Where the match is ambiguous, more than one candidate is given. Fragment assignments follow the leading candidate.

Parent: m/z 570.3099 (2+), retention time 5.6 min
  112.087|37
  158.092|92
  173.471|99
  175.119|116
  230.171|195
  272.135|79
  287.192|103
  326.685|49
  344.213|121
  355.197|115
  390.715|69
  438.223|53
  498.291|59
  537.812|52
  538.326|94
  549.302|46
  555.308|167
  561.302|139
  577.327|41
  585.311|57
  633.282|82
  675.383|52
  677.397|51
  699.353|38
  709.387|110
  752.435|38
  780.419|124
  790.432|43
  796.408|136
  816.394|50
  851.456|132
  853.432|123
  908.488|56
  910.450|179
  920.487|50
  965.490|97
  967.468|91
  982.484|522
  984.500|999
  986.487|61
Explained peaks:
y1 +R 175.119
y7 585.311
y9 +GG 699.353
y10 +P 796.408
y11 +G 853.432
b1 +[TMT6plex]-G 287.192
b2 +G 344.213
b4 +PG 498.291
b5 +G 555.308
b7 +PG 709.387
b8 +A 780.419
b9 +A 851.456
b10 +G 908.488
b11 +G 965.490
y1-NH3 158.092
y3-NH3 272.135
precursor-H2O^2+ 561.302
imm. R-NH3 112.087
cleaved tag 230.171
Sequence: [TMT6plex]-GGPGGPGAAGGR
Reliability: almost certain
Next best: none close
PTMs: a TMT 6/10/11-plex tag on the N-terminus
Chemical formula: C44[13C]4H79N16[15N]O15
Mass error: +0.6 ppm
Intensity explained: 41%
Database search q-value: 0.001
Species: Chlamydomonas reinhardtii
Residues whose order the peaks leave open: P6-G7

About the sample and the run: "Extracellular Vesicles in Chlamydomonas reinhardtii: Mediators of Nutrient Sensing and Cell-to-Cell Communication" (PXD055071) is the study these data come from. The analysed material came from Chlamydomonas reinhardtii. The study examines extracellular vesicles released by the green microalga Chlamydomonas reinhardtii at different growth stages and under nitrogen depletion. EV proteomes were compared across logarithmic growth, nitrogen depletion and plateau (stationary) stage cultures, each in triplicate. The proteins had been digested by trypsin. The peptide ions were fragmented by HCD; the mass spectrometer was Orbitrap Fusion.